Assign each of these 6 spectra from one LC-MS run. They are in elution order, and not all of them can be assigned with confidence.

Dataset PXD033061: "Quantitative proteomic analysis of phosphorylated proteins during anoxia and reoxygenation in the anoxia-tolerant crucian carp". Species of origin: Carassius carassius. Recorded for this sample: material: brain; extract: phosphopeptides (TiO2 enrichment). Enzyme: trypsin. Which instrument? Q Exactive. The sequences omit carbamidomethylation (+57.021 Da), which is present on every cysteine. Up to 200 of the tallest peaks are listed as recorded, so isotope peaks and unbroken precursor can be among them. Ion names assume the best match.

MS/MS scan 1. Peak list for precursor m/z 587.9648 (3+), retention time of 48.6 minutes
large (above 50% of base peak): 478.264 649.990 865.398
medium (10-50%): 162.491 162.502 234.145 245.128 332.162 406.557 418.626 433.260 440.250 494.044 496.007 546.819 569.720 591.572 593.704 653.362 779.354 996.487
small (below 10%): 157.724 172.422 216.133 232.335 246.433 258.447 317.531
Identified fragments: 234.145 [y2+]; 478.264 [y4+]; 865.398 [y8+]; 653.362 [b6+]; 216.133 [y2-H2O+]; 332.162 [int. PFS]
Ranking:
* KPSKPDPFSNADPFSK, 0.90
Calculated monoisotopic mass: 1760.8733 Da
Precursor error: -0.4 ppm
Order not shown by the fragments: K1-D6, P7-F8, S9-D12, P13-F14, S15-K16

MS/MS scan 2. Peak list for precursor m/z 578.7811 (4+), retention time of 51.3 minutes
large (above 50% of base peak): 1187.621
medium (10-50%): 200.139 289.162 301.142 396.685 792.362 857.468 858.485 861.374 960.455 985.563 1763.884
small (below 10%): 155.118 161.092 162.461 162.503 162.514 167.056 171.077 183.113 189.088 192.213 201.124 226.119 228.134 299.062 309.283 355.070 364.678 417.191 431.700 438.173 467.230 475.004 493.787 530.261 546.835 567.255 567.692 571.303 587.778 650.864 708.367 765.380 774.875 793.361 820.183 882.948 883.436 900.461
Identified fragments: 857.468 [y7+]; 985.563 [y8+]; 1187.621 [y10+]; 650.864 [y11++]; 708.367 [y12++]; 765.380 [y13++]; 228.134 [b2+]; 900.461 [y16-NH3++]; 200.139 [a2+]
Ranking:
* NLTS(+79.97)SSLNDISDKPEKDQLK, 0.30
* NLTSS(+79.97)SLNDISDKPEKDQLK, 0.25
* NLTSSS(+79.97)LNDISDKPEKDQLK, 0.15
* NLT(+79.97)SSSLNDISDKPEKDQLK, 0.15
The fragments leave the site open.

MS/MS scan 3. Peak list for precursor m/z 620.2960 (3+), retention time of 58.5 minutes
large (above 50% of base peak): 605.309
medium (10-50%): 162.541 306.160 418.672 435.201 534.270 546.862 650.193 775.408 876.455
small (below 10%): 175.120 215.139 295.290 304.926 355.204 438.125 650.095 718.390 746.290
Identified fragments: 175.120 [y1+]; 306.160 [y2+]; 435.201 [y3+]; 534.270 [y4+]; 605.309 [y5+]; 718.390 [y6+]; 775.408 [y7+]; 876.455 [y8+]; 215.139 [int. TI]
Ranking:
* S(+79.97)TIQRSTETGLAVEMR, 0.40
* STIQRS(+79.97)TETGLAVEMR, 0.25
* ST(+79.97)IQRSTETGLAVEMR, 0.20
* STIQRST(+79.97)ETGLAVEMR, 0.10
The fragments leave the site open.

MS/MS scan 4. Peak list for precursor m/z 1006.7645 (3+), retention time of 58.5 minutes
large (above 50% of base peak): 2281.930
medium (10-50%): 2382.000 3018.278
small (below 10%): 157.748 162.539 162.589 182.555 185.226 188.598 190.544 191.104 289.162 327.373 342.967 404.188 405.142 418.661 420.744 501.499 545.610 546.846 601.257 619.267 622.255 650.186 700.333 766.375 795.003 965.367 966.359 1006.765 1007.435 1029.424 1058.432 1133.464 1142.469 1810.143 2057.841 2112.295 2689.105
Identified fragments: 289.162 [y2+]; 404.188 [y3+]; 965.367 [y8+]; 2057.841 [y17+]; 1029.424 [y17++]; 2382.000 [y21+]; 1133.464 [y20-NH3++]; 405.142 [b4-H2O+]; 619.267 [b6-H2O+]; 1006.765 [precursor+++]; 3018.278 [precursor+]
Ranking:
* YDGSTIVPAGHGSDYEEFKSQCADDNR, 0.60

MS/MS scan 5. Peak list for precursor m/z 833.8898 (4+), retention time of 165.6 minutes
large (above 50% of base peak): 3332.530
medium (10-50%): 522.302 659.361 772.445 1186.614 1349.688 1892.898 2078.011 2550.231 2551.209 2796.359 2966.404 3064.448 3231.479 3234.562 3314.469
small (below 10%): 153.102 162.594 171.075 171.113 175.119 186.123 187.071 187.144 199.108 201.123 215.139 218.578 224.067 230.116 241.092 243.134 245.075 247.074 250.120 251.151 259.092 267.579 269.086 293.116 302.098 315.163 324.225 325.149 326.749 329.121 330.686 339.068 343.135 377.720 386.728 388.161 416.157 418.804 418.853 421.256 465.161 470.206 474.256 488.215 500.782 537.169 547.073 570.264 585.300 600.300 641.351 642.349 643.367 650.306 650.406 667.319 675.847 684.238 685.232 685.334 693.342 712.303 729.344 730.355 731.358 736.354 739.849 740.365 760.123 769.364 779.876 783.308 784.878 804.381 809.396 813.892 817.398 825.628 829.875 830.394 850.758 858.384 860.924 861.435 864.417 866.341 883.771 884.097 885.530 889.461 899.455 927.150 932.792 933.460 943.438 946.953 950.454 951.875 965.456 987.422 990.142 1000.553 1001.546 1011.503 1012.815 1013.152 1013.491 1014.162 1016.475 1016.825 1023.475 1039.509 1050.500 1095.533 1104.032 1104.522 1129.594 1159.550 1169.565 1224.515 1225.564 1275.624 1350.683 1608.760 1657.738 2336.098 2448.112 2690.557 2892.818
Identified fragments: 175.119 [y1+]; 421.256 [y3+]; 522.302 [y4+]; 659.361 [y5+]; 772.445 [y6+]; 386.728 [y6++]; 885.530 [y7+]; 1000.553 [y8+]; 500.782 [y8++]; 1129.594 [y9+]; 1186.614 [y10+]; 1349.688 [y11+]; 804.381 [y13++]; 860.924 [y14++]; 1892.898 [y16+]; 946.953 [y16++]; 2078.011 [y18+]; 1039.509 [y18++]; 693.342 [y18+++]; 1104.032 [y19++]; 736.354 [y19+++]; 2336.098 [y20+]; 2550.231 [y22+]; 1275.624 [y22++]; 883.771 [y23+++]; 2796.359 [y24+]; 932.792 [y24+++]; 3231.479 [y28+]; 199.108 [b2+]; 537.169 [b5+]; 684.238 [b6+]; 783.308 [b7+]; 1224.515 [b22++]; 641.351 [y5-H2O+]; 377.720 [y6-H2O++]; 585.300 [y10-NH3++]; 1159.550 [y20-H2O++]; 325.149 [b4-H3PO4+]; 685.334 [b7-H3PO4+]; 866.341 [b8-H2O+]; 899.455 [b9-H3PO4+]; 712.303 [b13-NH3++]; 943.438 [b18-H3PO4++]; 171.113 [a2+]; 809.396 [precursor-H3PO4++++]; 3332.530 [precursor+]; 186.123 [int. GK]; 187.071 [int. EG]; 187.144 [int. TL-CO]; 201.123 [int. VT]; 215.139 [int. TL]; 243.134 [int. LE]; 245.075 [int. ED]; 251.151 [int. LH]; 259.092 [int. EE]; 302.098 [int. GED]; 315.163 [int. EGK]; 339.068 [int. S(+79.97)GN]; 465.161 [int. YGED]; 642.349 [y5-H2O+ 13C]; 1350.683 [y11+ 13C]
Ranking:
* TPS(+79.97)GNFVTLEEGKGDLEEYGEDLLHTVFR, 0.95
Calculated monoisotopic mass: 3331.5286 Da
Precursor error: +0.5 ppm
Order not shown by the fragments: S3-N5, T8-L9, G12-K13, G14-D15, V27-F28

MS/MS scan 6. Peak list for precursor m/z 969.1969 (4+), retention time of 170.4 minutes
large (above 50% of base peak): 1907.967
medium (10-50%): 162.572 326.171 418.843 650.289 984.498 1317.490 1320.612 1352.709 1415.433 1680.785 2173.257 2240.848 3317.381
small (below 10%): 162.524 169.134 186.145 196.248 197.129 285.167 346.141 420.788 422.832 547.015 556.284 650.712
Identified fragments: 984.498 [y8+]; 1352.709 [y12+]; 1907.967 [y17+]; 285.167 [b2+]; 1415.433 [b10+]; 1317.490 [b10-H3PO4+]; 326.171 [int. PLD]
Ranking:
* RQS(+79.97)FS(+79.97)FEDEEPLDLLPVLMDPSALLEDTHIEK, 0.60